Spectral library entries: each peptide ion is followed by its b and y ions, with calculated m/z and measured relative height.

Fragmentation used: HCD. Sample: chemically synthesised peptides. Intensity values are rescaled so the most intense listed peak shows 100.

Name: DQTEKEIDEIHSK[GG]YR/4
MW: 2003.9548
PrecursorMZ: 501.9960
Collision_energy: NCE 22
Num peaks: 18
244.093 14 b2+
345.140 1 b3+
366.164 3 b6++
387.860 1 y8+++
402.709 2 y5++
425.554 2 y9+++
459.251 5 y6++
511.267 3 y11+++
523.773 4 y7++
554.281 6 y12+++
581.286 32 y8++
587.964 100 y13+++
630.650 2 y14+++
637.828 8 y9++
667.352 3 y4+
702.349 3 y10++
731.321 8 b6+
766.397 1 y11++

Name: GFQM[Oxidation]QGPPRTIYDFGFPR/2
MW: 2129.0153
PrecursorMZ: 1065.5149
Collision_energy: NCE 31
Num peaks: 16
175.119 7 y1+
272.172 10 y2+
333.156 3 b3+
419.240 3 y3+
623.330 100 y5+
733.383 8 y12++
738.357 4 y6+
761.894 7 y13++
825.923 5 y14++
899.441 3 y15++
901.420 3 y7+
1014.504 4 y8+
1115.552 5 y9+
1507.700 23 b13+
1711.790 3 b15+
1858.858 4 b16+

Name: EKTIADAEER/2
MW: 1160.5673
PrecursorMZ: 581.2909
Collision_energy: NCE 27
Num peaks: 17
175.119 7 y1+
258.145 19 b2+
304.162 15 y2+
359.193 16 b3+
433.204 4 y3+
452.722 2 y8++
472.277 6 b4+
504.241 19 y4+
516.770 18 y9++
543.314 3 b5+
619.268 29 y5+
658.341 4 b6+
690.305 74 y6+
803.389 43 y7+
858.420 3 b8+
904.437 100 y8+
987.463 1 b9+

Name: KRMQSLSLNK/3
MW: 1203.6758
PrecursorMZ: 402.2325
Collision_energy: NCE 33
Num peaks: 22
147.113 49 y1+
208.626 13 b3++
231.140 3 y4++
261.156 88 y2+
272.655 3 b4++
285.203 6 b2+
287.682 1 y5++
316.171 4 b5++
372.713 7 b6++
374.240 26 y3+
416.244 17 b3+
461.272 100 y4+
472.771 3 b8++
529.792 3 b9++
538.798 10 y9++
544.302 13 b4+
574.356 16 y5+
631.334 16 b5+
661.388 13 y6+
744.419 7 b6+
831.451 13 b7+
944.535 3 b8+

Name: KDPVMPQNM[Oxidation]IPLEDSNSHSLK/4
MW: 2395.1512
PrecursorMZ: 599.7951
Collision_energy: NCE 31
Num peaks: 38
147.113 14 y1+
244.129 11 b2+
260.197 5 y2+
341.182 3 b3+
343.185 3 y6++
347.229 5 y3+
386.701 4 y7++
398.705 1 b7++
409.539 11 y11+++
440.250 19 b4+
447.233 1 y12+++
455.726 6 b8++
484.288 2 y4+
508.736 2 y9++
529.244 16 b9++
534.259 1 y14+++
565.278 7 y10++
571.291 54 b5+
585.786 3 b10++
613.804 100 y11++
652.977 1 y17+++
670.346 17 y12++
685.363 5 y6+
690.854 1 b12++
743.864 1 y13++
755.376 2 b13++
772.395 11 y7+
800.885 6 y14++
856.405 2 b15++
887.422 13 y8+
910.445 5 b8+
913.441 4 y16++
1016.464 17 y9+
1057.480 5 b9+
1129.548 6 y10+
1170.565 1 b10+
1226.601 20 y11+
1339.685 2 y12+

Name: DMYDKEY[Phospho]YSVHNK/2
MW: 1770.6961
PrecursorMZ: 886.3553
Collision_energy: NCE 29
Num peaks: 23
147.113 7 y1+
247.075 53 b2+
261.156 100 y2+
398.215 97 y3+
410.138 19 b3+
497.283 16 y4+
525.165 16 b4+
584.315 27 y5+
624.276 61 y9++
681.790 46 y10++
747.378 29 y6+
756.281 38 b11++
763.322 67 y11++
782.303 24 b6+
813.303 52 b12++
828.842 68 y12++
990.408 51 y7+
1025.332 27 b7+
1119.451 54 y8+
1247.546 19 y9+
1362.573 18 y10+
1374.496 25 b10+
1511.555 16 b11+

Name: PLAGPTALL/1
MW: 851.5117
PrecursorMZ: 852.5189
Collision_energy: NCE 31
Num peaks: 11
211.144 30 b2+
245.186 4 y2+
282.181 43 b3+
339.203 35 b4+
436.255 14 b5+
514.324 54 y5+
537.303 29 b6+
571.345 30 y6+
608.340 100 b7+
642.382 16 y7+
721.424 72 b8+

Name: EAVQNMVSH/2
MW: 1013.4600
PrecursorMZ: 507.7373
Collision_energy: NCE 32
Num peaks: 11
156.077 100 y1+
201.087 24 b2+
243.109 51 y2+
300.155 3 b3+
342.177 17 y3+
358.163 4 y6++
428.214 2 b4+
473.218 13 y4+
587.261 23 y5+
715.319 15 y6+
814.388 9 y7+